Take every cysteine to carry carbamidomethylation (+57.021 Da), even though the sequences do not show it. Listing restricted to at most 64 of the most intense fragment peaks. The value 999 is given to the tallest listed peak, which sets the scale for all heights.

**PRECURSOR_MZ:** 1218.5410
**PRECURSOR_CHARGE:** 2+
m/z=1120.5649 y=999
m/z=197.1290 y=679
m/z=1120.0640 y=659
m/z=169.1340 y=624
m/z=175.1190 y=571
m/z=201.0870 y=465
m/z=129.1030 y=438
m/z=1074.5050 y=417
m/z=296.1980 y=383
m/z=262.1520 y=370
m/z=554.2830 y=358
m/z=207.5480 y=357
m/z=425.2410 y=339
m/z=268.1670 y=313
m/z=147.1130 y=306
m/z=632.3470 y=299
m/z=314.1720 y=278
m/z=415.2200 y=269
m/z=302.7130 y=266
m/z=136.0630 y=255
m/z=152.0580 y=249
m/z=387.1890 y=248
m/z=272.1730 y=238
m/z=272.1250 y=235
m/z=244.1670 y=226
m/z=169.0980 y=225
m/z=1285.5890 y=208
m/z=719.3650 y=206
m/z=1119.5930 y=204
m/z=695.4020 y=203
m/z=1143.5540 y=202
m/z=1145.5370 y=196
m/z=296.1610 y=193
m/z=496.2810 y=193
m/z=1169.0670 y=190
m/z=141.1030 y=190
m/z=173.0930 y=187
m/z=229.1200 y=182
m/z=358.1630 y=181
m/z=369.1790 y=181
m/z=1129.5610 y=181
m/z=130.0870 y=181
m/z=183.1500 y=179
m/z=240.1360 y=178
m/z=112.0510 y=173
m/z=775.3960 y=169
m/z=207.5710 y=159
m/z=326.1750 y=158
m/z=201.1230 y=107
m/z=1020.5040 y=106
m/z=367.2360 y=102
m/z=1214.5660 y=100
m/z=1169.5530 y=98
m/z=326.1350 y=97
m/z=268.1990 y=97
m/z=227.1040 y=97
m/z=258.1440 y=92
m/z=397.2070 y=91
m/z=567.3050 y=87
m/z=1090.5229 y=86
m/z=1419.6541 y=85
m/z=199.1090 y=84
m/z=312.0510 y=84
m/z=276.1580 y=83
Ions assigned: 147.1130 y1 | 276.1580 y2 | 719.3650 y6 | 1074.5050 y9 | 1145.5370 y10 | 201.0870 b2 | 272.1250 b3 | 369.1790 b4 | 567.3050 b6 | 129.1030 y1-H2O | 130.0870 y1-NH3 | 258.1440 y2-H2O | 387.1890 y3-H2O | 1214.5660 y11-H3PO4 | 1285.5890 y12-H3PO4 | 173.0930 a2 | 1169.5530 p-H3PO4 2+ | 268.1670 internal APV | 296.1980 internal PVV | 358.1630 internal VEE | 367.2360 internal APVV | 397.2070 internal EAPV | 425.2410 internal PVVE | 554.2830 internal PVVEE
Match: AEAPVVEEVEAS[Phospho]APEESNIEEK
Est. probability: 99%
Modified residues: phosphorylation on S12
Chemical formula: C99H159N24O45P
Calculated monoisotopic mass: 2435.0629 Da
Error: +1.9 ppm
Explained intensity: 35%
Bond coverage: 9 of 21
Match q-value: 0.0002
Observed mass: 2435.067 Da
Residues whose order the peaks leave open: A1-E2, E7-S12, P14-E16, S17-E20

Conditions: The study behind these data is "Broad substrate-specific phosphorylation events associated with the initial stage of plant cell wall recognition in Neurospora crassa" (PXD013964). Sample organism: Neurospora crassa. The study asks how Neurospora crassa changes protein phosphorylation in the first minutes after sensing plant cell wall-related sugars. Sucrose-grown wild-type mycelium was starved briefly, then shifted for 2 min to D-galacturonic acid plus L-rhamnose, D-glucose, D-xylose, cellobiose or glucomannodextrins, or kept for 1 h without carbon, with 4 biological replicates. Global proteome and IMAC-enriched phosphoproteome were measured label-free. The sample: strain: FGSC 2489; genotype: wild type; medium: Vogel's salts, pre-grown on 2% sucrose; treatment: glucomannodextrins; dose: 2 mM; time: 2 minute; extract: IMAC phosphopeptide enrichment. The sample was digested using trypsin. Acquisition instrument: Q Exactive.